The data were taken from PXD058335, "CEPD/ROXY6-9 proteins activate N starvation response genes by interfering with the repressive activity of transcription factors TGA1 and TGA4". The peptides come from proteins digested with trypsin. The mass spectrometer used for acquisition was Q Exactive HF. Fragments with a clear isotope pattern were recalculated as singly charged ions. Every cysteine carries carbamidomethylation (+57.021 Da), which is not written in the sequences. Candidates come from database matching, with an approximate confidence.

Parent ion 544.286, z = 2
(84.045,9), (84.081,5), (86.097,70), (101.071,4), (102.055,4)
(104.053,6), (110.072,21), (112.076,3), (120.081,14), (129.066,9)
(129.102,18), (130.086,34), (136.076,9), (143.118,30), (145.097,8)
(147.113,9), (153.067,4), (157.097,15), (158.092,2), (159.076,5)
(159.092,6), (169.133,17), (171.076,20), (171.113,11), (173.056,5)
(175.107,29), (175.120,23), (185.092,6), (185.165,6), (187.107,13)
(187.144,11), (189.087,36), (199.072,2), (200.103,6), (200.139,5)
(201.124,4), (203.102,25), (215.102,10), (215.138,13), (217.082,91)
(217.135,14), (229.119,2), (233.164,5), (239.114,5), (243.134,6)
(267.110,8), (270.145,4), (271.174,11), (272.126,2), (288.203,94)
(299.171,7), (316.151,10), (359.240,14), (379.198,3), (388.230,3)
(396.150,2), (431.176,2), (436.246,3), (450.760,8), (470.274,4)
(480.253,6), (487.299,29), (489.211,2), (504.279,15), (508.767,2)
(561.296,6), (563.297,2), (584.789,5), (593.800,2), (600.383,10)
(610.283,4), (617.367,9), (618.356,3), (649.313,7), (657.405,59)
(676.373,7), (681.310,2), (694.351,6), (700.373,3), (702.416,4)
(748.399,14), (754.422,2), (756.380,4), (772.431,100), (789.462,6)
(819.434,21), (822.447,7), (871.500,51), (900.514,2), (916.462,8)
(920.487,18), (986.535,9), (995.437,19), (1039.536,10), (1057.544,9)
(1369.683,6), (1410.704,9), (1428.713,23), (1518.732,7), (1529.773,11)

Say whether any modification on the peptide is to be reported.
No, nothing to report.

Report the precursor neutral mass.
Evaluating 2 × (m/z − 1.00728) gives 1086.557 Da.

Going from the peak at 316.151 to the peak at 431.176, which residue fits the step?
A residue mass of 115.027, that of aspartate (D), matches the observed gap of 115.025.

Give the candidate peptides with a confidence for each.
TDVDGLQALR
Chance of being right: 0.99
Alternatives: none

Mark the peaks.
Q-NH3 immonium at 84.045, L/I immonium at 86.097, Q immonium at 101.071, int(GL-CO) at 143.118, y_1-NH3 at 158.092, int(GL) at 171.113, int(DG) at 173.056, y_1 at 175.120, int(DV-CO) at 187.107, a_2 at 189.087, b_2-H2O at 199.072, int(QA) at 200.103, int(DV) at 215.102, b_2 at 217.082, y_2-NH3 at 271.174, int(VDG) at 272.126, y_2 at 288.203, int(GLQ) at 299.171, b_3 at 316.151, y_3 at 359.240, b_4 at 431.176, y_4-NH3 at 470.274, y_4 at 487.299, y_5 at 600.383, y_6 at 657.405, y_7-H2O at 754.422, y_7 at 772.431, y_8 at 871.500, y_9 at 986.535

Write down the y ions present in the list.
y1, y2, y3, y4, y5, y6, y7, y8 and y9.

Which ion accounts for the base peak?
mz=772.431; ion=y_7; description=the last 7 residues (DGLQALR), charge 1+

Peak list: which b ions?
b2, b3 and b4.